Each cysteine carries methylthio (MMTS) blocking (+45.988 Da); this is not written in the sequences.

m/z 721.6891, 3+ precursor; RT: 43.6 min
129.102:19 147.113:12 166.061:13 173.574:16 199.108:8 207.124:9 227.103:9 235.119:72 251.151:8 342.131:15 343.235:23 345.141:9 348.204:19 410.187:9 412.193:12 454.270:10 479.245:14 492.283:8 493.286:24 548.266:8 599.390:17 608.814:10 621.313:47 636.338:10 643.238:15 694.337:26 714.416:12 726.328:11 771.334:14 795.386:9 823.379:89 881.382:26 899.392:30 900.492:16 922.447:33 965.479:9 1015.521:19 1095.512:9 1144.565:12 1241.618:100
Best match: PHLMSQEVPEDWDKQPVK
Est. probability: 99%
PTMs: none
Intensity explained: 79%
Bonds covered: 13 of 17
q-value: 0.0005
Protein: Protein disulfide-isomerase (P4hb, P09103)
Protein positions: 355-372
Peak annotations: y1-18 129.102 | y1 147.113 | int. PE-28 199.108 | a2 207.124 | int. PE 227.103 | b2 235.119 | int. HL 251.151 | int. PED 342.131 | y3 343.235 | int. SQE 345.141 | b3 348.204 | b7^2+ 412.193 | y4-17 454.270 | b4 479.245 | b5-18 548.266 | y5 599.390 | y10^2+ 621.313 | int. PEDWD 643.238 | b6 694.337 | y6 714.416 | int. PEDWDK 771.334 | a7 795.386 | b7 823.379 | y7 900.492 | b8 922.447 | y8 1015.521 | y9 1144.565 | y10 1241.618

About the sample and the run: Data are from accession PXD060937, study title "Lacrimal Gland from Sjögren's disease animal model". Taxon: Mus musculus. Recorded for this sample: material: lacrimal gland; strain: BALB/c; health: healthy control; time: 38 weeks of age; extract: urea lysate, S-Trap tryptic digest. Protein digestion was performed with trypsin. Instrument and fragmentation method: Orbitrap Fusion ETD, HCD.